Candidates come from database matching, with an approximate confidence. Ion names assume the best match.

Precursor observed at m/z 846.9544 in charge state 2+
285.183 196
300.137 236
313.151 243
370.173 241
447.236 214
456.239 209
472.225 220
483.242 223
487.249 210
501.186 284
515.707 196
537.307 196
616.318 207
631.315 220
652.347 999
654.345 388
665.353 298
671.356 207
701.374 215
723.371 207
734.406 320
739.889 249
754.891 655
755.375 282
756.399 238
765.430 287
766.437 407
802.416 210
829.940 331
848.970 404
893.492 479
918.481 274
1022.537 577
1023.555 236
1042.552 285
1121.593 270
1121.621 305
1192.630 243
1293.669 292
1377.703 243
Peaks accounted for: [(652.347, "y6"), (765.430, "y7 +I"), (893.492, "y8 +Q"), (1022.537, "y9 +E"), (1121.593, "y10 +V"), (1192.630, "y11 +A"), (1293.669, "y12 +T"), (754.891, "y14²⁺ +QS"), (802.416, "y15-H2O²⁺"), (654.345, "b7-NH3"), (1023.555, "b10-H2O")]
Candidates, best first: {"ALQSTAVEQIGMFLGK": 0.99}
Mods: none
Formula: C75H125N19O23S
Precursor error: +1.5 ppm
Backbone bonds with an ion: 8 of 15
Protein match: Atypical kinase COQ8A, mitochondrial (COQ8A, Q8NI60)
Residues: 42-57
Protein's organism: Homo sapiens
Observed mass: 1691.894 Da
Order taken from the database: A1-L2, Q3-S4, G11-K16

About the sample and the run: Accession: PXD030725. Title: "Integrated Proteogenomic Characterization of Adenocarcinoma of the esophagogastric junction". The biological source of the sample is Homo sapiens. Experimental condition: material: esophagogastric junction tissue. The protein sample was treated with trypsin for digestion. MS instrument: autoflex.